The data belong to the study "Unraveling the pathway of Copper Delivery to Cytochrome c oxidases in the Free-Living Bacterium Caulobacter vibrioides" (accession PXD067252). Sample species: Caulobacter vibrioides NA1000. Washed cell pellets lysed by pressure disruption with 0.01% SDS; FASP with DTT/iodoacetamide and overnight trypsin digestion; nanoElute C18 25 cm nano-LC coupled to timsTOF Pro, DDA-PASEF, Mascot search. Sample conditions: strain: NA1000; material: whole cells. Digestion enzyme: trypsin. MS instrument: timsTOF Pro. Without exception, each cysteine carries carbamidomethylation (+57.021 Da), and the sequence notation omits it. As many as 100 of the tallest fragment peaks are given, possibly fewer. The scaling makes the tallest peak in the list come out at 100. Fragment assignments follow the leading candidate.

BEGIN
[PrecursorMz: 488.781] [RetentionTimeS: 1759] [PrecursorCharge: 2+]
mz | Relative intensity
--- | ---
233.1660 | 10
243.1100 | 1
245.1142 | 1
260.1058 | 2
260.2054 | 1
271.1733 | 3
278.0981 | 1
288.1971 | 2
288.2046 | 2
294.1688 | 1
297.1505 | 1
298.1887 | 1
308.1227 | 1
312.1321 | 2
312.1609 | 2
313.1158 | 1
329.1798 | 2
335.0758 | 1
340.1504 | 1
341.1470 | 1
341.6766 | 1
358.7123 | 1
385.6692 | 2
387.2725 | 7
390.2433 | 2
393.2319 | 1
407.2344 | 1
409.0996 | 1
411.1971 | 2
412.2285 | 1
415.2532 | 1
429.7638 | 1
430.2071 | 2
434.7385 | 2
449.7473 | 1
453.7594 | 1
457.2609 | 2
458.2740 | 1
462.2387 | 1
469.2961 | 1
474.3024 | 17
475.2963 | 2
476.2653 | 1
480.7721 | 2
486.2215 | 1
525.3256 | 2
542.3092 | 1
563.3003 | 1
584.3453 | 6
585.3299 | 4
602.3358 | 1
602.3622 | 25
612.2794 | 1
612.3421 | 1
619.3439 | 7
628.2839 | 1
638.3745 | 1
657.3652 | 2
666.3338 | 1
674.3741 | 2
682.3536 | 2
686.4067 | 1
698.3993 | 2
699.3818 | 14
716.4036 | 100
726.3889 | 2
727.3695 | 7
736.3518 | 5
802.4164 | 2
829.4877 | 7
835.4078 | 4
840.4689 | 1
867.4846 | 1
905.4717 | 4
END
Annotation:
- 716.4036: y6
- 602.3622: y5
- 474.3024: y4
- 699.3818: y6-NH3
- 233.1660: a2
- 829.4877: y7
- 387.2725: y3
- 584.3453: y5-H2O
- 585.3299: y5-NH3
- 271.1733: y2-NH3
- 288.2046: y2
- 698.3993: y6-H2O
- 415.2532: y7^2
- 243.1100: NQ internal
- 358.7123: y6^2
Proposed peptides:
1) FINQSVLR	99%
Explained intensity: 66%; Cleavages seen: 6 of 7; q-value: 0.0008; Protein's organism: Caulobacter vibrioides; Residues whose order the peaks leave open: L7-R8